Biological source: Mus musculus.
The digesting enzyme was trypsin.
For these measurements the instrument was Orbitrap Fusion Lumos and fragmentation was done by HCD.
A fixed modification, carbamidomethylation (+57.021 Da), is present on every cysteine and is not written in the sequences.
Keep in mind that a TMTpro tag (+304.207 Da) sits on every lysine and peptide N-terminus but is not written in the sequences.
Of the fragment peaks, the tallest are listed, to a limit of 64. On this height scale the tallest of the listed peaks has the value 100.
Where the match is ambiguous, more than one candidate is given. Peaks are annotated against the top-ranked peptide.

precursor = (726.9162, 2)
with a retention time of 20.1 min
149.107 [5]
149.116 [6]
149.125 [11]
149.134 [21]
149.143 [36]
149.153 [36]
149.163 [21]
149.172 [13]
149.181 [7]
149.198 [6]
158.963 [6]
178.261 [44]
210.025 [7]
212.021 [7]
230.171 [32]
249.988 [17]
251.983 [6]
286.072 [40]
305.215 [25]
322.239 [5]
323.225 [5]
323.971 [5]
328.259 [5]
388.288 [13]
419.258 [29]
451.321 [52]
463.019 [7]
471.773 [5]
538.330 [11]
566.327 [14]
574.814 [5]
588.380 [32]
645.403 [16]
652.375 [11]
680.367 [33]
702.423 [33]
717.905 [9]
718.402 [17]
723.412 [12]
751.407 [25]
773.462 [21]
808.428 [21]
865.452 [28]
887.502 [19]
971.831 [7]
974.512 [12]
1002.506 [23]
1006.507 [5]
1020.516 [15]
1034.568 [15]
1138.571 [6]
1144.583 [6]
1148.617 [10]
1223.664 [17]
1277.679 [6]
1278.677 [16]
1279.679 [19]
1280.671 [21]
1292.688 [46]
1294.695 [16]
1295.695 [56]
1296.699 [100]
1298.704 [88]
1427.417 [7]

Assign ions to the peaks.
y1 (451.32); y2 (588.38); y3 (645.40); y4 (702.42); y5 (773.46); y6 (887.50); y7 (1034.57); b1 (419.26); b2 (566.33); b3 (680.37); b4 (751.41); b5 (808.43); b6 (865.45); b7 (1002.51); a2 (538.33); a3 (652.38); a4 (723.41); a7 (974.51); p-H2O++ (717.91); p-NH3++ (718.40); whole tag (305.22)

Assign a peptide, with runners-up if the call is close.
NFNAGGHK [secure, 99%]

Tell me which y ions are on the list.
y1, y2, y3, y4, y5, y6 and y7.

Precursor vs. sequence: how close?
The error is +3.3 ppm, given a calculated m/z of 726.9138.

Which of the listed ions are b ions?
b1, b2, b3, b4, b5, b6 and b7.